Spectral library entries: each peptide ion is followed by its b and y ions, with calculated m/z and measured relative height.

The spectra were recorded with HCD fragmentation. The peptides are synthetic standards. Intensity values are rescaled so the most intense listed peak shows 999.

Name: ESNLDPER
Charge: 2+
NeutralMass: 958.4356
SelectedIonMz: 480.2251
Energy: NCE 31
data:
  175.119: 120  # y_1
  217.082: 30  # b_2
  304.162: 10  # y_2
  315.166: 10  # y_5 2+
  331.125: 40  # b_3
  401.214: 999  # y_3
  444.209: 10  # b_4
  516.241: 320  # y_4
  629.325: 120  # y_5
  743.368: 120  # y_6
  830.400: 40  # y_7

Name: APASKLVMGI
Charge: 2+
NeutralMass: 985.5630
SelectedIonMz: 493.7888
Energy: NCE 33
data:
  132.102: 589  # y_1
  169.097: 659  # b_2
  189.123: 719  # y_2
  240.134: 110  # b_3
  320.164: 200  # y_3
  455.261: 130  # b_5
  458.270: 999  # y_9 2+
  532.316: 60  # y_5
  568.345: 160  # b_6
  660.411: 140  # y_6
  667.414: 230  # b_7
  747.443: 470  # y_7
  798.454: 180  # b_8
  818.480: 689  # y_8
  915.533: 120  # y_9

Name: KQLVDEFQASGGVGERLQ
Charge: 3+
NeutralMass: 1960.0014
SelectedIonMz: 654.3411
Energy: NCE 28
data:
  147.076: 130  # y_1
  351.201: 43  # y_6 2+
  370.245: 43  # b_3
  416.262: 87  # y_3
  430.729: 43  # b_7 2+
  469.313: 130  # b_4
  494.759: 130  # b_8 2+
  530.277: 130  # b_9 2+
  545.304: 130  # y_4
  584.340: 43  # b_5
  602.326: 999  # y_5
  630.815: 87  # b_12 2+
  701.394: 130  # y_6
  713.383: 217  # b_6
  758.416: 261  # y_7
  815.437: 434  # y_8
  860.451: 174  # b_7
  902.469: 304  # y_9
  907.973: 43  # b_17 2+
  973.506: 217  # y_10
  988.510: 130  # b_8
  1059.547: 87  # b_9
  1260.622: 87  # b_12

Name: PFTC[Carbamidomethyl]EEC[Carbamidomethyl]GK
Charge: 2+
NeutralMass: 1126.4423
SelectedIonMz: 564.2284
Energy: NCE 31
data:
  147.113: 290  # y_1
  204.134: 190  # y_2
  245.128: 400  # b_2
  346.176: 100  # b_3
  364.165: 340  # y_3
  493.208: 190  # y_4
  622.250: 120  # y_5
  764.292: 30  # b_6
  782.281: 300  # y_6
  883.328: 999  # y_7
  1030.397: 470  # y_8

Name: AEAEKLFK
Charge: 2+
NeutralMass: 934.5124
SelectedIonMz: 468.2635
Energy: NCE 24
data:
  147.113: 170  # y_1
  201.087: 719  # b_2
  272.124: 110  # b_3
  294.181: 130  # y_2
  368.224: 280  # y_6 2+
  401.167: 60  # b_4
  407.265: 80  # y_3
  432.745: 220  # y_7 2+
  529.262: 30  # b_5
  535.360: 120  # y_4
  642.346: 90  # b_6
  664.403: 160  # y_5
  735.440: 999  # y_6
  789.414: 140  # b_7
  864.483: 60  # y_7

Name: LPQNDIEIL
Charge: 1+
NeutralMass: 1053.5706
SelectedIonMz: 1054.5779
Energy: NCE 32
data:
  211.144: 100  # b_2
  339.203: 90  # b_3
  453.246: 110  # b_4
  568.273: 999  # b_5
  681.357: 290  # b_6
  810.399: 759  # b_7
  923.483: 210  # b_8
  941.494: 170  # y_8

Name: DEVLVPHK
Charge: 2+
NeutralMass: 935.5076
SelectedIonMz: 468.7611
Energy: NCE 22
data:
  147.113: 60  # y_1
  245.077: 999  # b_2
  284.172: 60  # y_2
  344.145: 470  # b_3
  346.726: 320  # y_6 2+
  381.224: 599  # y_3
  411.248: 60  # y_7 2+
  457.229: 240  # b_4
  480.293: 340  # y_4
  556.298: 90  # b_5
  593.377: 729  # y_5
  692.445: 500  # y_6
  790.409: 30  # b_7